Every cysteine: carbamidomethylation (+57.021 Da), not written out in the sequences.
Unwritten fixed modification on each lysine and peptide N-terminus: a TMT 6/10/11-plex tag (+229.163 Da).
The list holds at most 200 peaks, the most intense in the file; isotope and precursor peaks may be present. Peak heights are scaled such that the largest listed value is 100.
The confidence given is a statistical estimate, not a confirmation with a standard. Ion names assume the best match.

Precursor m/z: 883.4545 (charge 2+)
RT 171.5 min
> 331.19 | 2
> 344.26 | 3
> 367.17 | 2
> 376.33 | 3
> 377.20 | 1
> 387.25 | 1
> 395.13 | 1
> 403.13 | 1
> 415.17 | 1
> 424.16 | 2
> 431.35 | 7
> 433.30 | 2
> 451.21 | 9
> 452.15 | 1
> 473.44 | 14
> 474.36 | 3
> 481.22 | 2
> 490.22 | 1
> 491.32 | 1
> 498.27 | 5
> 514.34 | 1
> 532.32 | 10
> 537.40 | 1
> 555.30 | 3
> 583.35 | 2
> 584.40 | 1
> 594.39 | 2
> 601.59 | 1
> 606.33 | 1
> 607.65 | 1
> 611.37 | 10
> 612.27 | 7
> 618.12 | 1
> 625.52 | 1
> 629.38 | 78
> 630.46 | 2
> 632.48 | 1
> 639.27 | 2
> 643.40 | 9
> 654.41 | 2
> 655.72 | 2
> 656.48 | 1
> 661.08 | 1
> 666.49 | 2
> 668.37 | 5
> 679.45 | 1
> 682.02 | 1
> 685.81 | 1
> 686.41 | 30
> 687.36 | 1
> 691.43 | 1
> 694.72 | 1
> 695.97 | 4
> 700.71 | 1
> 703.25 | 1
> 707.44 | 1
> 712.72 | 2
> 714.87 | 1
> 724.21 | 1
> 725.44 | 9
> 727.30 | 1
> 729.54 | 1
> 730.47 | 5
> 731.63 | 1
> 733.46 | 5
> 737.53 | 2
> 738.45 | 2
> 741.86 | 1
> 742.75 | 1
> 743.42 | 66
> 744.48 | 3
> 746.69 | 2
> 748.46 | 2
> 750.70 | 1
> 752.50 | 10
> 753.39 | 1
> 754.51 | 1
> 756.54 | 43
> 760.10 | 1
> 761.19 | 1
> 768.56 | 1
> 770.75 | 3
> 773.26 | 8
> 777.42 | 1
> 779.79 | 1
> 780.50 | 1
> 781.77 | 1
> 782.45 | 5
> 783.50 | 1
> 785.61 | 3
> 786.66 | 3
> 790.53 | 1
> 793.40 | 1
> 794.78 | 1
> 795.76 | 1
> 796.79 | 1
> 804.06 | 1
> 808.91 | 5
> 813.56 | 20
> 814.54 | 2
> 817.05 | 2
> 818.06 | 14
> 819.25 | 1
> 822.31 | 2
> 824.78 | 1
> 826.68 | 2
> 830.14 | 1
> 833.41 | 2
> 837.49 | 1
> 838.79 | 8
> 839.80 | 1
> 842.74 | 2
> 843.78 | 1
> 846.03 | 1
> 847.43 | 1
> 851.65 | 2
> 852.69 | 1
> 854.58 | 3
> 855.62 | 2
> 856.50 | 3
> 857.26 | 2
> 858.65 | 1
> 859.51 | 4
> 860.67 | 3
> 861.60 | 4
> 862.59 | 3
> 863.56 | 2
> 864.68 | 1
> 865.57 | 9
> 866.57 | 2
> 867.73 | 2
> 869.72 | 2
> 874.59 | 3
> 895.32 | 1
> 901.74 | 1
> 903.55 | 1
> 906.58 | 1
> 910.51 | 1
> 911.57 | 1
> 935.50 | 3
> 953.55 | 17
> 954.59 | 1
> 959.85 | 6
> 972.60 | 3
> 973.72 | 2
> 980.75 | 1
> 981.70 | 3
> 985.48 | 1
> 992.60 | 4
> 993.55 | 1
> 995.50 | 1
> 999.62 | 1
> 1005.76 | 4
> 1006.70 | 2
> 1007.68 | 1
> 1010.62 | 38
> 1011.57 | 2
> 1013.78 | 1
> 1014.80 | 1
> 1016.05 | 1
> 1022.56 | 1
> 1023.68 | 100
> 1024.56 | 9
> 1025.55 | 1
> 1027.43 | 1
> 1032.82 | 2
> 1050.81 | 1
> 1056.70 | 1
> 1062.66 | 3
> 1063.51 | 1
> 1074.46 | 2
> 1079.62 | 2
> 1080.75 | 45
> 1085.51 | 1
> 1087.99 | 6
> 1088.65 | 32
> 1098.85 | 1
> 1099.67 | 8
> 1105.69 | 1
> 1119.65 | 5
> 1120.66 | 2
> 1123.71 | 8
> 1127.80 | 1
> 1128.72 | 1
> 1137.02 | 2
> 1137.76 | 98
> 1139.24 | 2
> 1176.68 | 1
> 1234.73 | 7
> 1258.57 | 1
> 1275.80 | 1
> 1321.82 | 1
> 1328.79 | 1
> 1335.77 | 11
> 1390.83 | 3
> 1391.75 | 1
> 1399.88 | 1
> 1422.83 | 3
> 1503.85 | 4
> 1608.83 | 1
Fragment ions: 532.32 (y5); 629.38 (y6); 686.41 (y7); 743.42 (y8); 856.50 (y9); 953.55 (y10); 1010.62 (y11); 1123.71 (y12); 1335.77 (y14); 1422.83 (y15); 344.26 (b1); 431.35 (b2); 643.40 (b4); 756.54 (b5); 813.56 (b6); 1023.68 (b8); 1080.75 (b9); 1137.76 (b10); 1234.73 (b11); 1503.85 (b14); 611.37 (y6-18); 668.37 (y7-18); 725.44 (y8-18); 992.60 (y11-18); 1005.76 (b8-18); 1062.66 (b9-18); 1119.65 (b10-18); 785.61 (a6); 874.59 (precursor-18(2+)); 630.46 (y6 M+1); 687.36 (y7 M+1); 744.48 (y8 M+1); 814.54 (b6 M+1); 954.59 (y10 M+1); 993.55 (y11-18 M+1); 1006.70 (b8-18 M+1); 1011.57 (y11 M+1); 1024.56 (b8 M+1); 1063.51 (b9-18 M+1)
Assignment: NSPDLGPIGGPPN[+0.9840]GML
Estimated confidence: 95%
Formula: C74[13C]4H125N18[15N]O25S; Backbone bonds with an ion: 11 of 15; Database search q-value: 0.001; Protein: Pumilio homolog 2 (PUM2, Q8TB72); Residues: 1051-1066; Species: Homo sapiens; Precursor neutral mass: 1764.894 Da; Stretches of unproven order: P3-D4, P12-G14, M15-L16

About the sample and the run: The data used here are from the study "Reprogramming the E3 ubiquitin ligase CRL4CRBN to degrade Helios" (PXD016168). The sample under study is from Homo sapiens. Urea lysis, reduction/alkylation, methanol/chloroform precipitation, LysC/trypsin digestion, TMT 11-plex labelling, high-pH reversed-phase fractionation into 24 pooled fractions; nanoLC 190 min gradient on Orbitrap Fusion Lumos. The sample: run type: fraction series; strain: Jurkat; material: cells; health: T-cell acute lymphoblastic leukemia cell line; time: 4 hours; tmt channels: vehicle (DMSO) x3, ALV1 1 µM, ALV2 1 µM; fraction: 17. Digestion: trypsin. Instrument: Orbitrap Fusion Lumos (fragmentation by CID). Fragment m/z values are accurate only to about 0.5.